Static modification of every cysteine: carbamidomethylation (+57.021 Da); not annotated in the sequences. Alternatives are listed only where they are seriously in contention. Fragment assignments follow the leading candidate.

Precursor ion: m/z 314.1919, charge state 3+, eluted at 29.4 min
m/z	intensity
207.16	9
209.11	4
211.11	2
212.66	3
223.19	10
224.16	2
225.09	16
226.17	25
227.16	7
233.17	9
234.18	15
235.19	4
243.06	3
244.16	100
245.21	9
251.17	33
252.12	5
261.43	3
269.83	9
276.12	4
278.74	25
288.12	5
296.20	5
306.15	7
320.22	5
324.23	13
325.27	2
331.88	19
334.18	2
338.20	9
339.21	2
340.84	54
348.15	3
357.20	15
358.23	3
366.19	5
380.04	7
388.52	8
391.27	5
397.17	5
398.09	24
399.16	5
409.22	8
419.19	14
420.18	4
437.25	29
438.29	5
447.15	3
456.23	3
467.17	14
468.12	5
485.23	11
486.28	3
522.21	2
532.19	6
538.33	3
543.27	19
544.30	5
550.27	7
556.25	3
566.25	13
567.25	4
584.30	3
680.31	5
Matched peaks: y2+ +PK = 244.16 | y3+ +L = 357.20 | y4+ +V = 456.23 | y5+ +S = 543.27 | y6+ +H = 680.31 | y6++ = 340.84 | b4+ = 485.23 | b5+ +V = 584.30 | b4-H2O+ = 467.17 | b4-H2O++ = 234.18 | b5-H2O+ = 566.25 | a2+ = 233.17 | b3+ or b7++ = 398.09 | y3+ M+1 = 358.23 | b4-H2O+ M+1 = 468.12 | b4+ M+1 = 486.28 | y5+ M+1 = 544.30 | b5-H2O+ M+1 = 567.25
Candidate: FIHSVLPK
How sure: 0.99
Calculated mass: 939.5542 Da | Error: -0.3 ppm | Backbone bonds with an ion: 5 of 7 | Order not fixed by the main ion series: F1-I2, P7-K8

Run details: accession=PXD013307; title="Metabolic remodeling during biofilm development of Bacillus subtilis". The material is from Bacillus subtilis subsp. subtilis NCIB 3610 = ATCC 6051 = DSM 10. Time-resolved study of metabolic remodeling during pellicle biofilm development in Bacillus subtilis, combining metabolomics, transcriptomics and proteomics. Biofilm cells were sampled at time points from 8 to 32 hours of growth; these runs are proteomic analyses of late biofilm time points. The sample: strain: NCIB 3610; material: pellicle biofilm cells; time: 32 h. The enzyme used for digestion was trypsin. Spectra were acquired by HCD fragmentation. Fragment masses are of low resolution, good to about 0.5 m/z.